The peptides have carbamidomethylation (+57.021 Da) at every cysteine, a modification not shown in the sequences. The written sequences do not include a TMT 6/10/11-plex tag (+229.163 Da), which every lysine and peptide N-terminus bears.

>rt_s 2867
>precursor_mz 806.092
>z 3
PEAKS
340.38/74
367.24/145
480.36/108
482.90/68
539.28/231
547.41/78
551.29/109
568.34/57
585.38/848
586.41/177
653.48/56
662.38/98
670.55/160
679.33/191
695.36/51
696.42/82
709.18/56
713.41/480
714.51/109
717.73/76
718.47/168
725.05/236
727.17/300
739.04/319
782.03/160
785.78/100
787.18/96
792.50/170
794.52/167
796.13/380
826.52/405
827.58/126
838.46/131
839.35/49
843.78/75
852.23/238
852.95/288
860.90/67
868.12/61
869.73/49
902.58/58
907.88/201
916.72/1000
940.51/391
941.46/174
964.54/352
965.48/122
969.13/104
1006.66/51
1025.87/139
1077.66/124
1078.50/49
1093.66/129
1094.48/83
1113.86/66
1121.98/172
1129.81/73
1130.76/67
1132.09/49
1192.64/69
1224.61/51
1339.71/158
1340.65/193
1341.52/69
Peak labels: b4++ = 340.38 | b1+ = 367.24 | b2+ = 480.36 | b7++ = 482.90 | y9++ = 539.28 | b8++ = 547.41 | b3+ = 551.29 | y5-NH3+ = 568.34 | y5+ = 585.38 | y5+ 13C = 586.41 | y11-H2O++ = 653.48 | y11++ or b4-NH3+ = 662.38 | b10++ = 670.55 | b4+ = 679.33 | y6-H2O+ = 695.36 | y6-NH3+ = 696.42 | y6+ = 713.41 | y6+ 13C = 714.51 | y12++ = 727.17 | b11++ = 739.04 | b5+ = 792.50 | b12++ = 796.13 | y7+ = 826.52 | y7+ 13C = 827.58 | b13++ = 852.23 | y15++ = 869.73 | b14++ = 916.72 | y8+ = 940.51 | y8+ 13C = 941.46 | b7+ = 964.54 | b7+ 13C = 965.48 | y17++ = 969.13 | b16-H2O++ = 1006.66 | y18++ = 1025.87 | y9+ = 1077.66 | y9+ 13C = 1078.50 | b8+ = 1093.66 | b8+ 13C = 1094.48 | b18++ = 1121.98 | y10+ = 1192.64 | b9+ = 1224.61 | b10+ = 1339.71
Leading candidate: HLAQIGDEMDHNIQPTLVR [firm, 99%]
Molecular formula: C101[13C]4H171N30[15N]O32S
Calculated monoisotopic mass: 2415.2532 Da
Backbone bonds with an ion: 14 of 18
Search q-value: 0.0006
From protein: BH3-interacting domain death agonist (Bid, P70444)
Organism: Mus musculus
Residues the ladder does not order: G6-D7, P15-V18

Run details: Organisms in this study: Homo sapiens and Mus musculus. Sample conditions: material: sorted blood reticulocytes; method: TMT multiplexed, SPS-MS3 with FAIMS; fraction: BPRP fraction 01. The digestion used trypsin. Fragmentation method: CID. Fragment masses are of low resolution, good to about 0.5 m/z.